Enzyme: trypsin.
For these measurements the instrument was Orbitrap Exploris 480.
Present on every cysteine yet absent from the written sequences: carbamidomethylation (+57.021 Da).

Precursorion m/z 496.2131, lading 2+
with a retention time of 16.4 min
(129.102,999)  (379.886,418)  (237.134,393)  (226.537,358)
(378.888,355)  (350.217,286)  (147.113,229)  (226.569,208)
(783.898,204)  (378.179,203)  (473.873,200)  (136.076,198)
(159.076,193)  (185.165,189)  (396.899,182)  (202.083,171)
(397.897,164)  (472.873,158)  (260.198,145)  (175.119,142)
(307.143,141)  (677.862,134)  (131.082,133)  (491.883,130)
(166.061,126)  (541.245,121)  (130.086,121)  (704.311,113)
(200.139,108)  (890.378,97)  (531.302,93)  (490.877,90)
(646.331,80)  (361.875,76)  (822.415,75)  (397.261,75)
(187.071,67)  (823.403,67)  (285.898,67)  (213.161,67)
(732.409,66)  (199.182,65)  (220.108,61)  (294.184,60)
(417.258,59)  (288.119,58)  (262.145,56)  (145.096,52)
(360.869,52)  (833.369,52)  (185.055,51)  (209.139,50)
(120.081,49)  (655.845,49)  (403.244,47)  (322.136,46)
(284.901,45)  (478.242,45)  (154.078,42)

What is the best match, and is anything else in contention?
TGEYYACK, 99%

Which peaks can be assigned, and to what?
| m/z | ion |
|---|---|
| 129.102 | y(1)-H2O |
| 130.086 | y(1)-NH3 |
| 131.082 | a(2) |
| 136.076 | imm(Y) |
| 147.113 | y(1) |
| 159.076 | b(2) |
| 288.119 | b(3) |
| 307.143 | y(2) |
| 378.179 | y(3) |
| 541.245 | y(4) |
| 704.311 | y(5) |
| 890.378 | y(7) |